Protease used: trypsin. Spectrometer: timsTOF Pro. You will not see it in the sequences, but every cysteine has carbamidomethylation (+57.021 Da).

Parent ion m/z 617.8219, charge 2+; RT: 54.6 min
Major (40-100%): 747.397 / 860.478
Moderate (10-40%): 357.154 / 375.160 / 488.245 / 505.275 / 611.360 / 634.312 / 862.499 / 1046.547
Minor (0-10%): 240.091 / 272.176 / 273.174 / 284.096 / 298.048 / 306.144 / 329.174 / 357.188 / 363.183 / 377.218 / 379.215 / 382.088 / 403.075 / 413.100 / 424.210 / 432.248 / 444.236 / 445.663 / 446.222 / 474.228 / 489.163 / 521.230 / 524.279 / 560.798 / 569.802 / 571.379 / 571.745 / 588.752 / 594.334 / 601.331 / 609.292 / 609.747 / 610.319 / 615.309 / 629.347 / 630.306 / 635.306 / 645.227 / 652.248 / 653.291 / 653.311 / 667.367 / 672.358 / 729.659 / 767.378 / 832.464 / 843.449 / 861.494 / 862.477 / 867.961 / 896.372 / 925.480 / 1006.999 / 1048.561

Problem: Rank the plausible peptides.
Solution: STWILEQMVK
Estimated probability: 99%

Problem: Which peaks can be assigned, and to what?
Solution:
357.154 b3-18
375.160 b3
377.218 y3
488.245 b4
505.275 y4
601.331 b5
634.312 y5
747.397 y6
843.449 y7-17
860.478 y7
1046.547 y8

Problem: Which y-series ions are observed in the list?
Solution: y3, y4, y5, y6, y7 and y8.

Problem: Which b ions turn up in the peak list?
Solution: b3, b4 and b5.